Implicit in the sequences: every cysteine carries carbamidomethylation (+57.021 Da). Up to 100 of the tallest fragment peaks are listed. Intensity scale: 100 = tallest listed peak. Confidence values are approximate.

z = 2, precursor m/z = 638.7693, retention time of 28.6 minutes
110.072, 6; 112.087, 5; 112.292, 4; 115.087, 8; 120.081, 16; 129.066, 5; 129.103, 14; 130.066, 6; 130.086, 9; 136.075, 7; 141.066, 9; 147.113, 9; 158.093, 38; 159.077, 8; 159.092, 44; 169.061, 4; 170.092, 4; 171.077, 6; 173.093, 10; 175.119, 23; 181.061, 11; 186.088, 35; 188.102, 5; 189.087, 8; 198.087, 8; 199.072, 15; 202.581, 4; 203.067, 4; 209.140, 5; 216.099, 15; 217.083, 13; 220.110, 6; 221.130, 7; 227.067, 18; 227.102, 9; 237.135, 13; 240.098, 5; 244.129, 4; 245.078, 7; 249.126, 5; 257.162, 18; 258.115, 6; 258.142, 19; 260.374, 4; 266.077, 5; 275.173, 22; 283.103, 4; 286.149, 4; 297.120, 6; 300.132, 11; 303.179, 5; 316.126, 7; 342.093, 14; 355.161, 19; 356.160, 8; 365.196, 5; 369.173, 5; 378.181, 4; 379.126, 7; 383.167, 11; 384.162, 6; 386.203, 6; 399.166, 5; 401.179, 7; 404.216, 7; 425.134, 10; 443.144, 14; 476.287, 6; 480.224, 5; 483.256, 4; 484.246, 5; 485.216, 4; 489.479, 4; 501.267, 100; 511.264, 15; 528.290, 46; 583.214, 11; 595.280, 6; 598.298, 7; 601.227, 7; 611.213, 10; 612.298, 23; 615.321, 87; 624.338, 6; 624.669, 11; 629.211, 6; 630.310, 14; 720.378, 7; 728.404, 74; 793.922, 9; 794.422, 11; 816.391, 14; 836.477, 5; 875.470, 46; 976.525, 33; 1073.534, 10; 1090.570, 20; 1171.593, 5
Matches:
  EDDTWEPEQK, probability 99%
Mods: none; Error: -1.2 ppm; Bonds covered: 7 of 9; Taxon: Homo sapiens; Neutral mass: 1275.524 Da; Peptide ends: one end was not made by the enzyme; Order not fixed by the main ion series: E1-D2, D3-T4
Fragment annotation: 129.103 is y1-H2O+, 130.086 is y1-NH3+, 147.113 is y1+, 159.092 is imm. W, 217.083 is a2+, 227.067 is b2-H2O+, 245.078 is b2+, 257.162 is y2-H2O+, 258.142 is y2-NH3+, 275.173 is y2+, 342.093 is b3-H2O+, 355.161 is int PEQ, 386.203 is y3-H2O+, 404.216 is y3+, 443.144 is b4-H2O+, 483.256 is y4-H2O+, 484.246 is y4-NH3+, 501.267 is y4+, 612.298 is y5-H2O+, 630.310 is y5+, 816.391 is y6+

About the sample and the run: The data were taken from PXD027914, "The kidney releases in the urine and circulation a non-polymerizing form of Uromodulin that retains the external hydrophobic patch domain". organism=Homo sapiens. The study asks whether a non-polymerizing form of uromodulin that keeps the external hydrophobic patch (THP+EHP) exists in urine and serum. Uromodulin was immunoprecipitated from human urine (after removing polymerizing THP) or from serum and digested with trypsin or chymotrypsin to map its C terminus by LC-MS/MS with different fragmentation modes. Experimental condition: material: urine; method: Orbitrap Exploris 480, FAIMS 3 compensation voltages, 180 min gradient. The enzyme used for digestion was trypsin. Frag. method: HCD.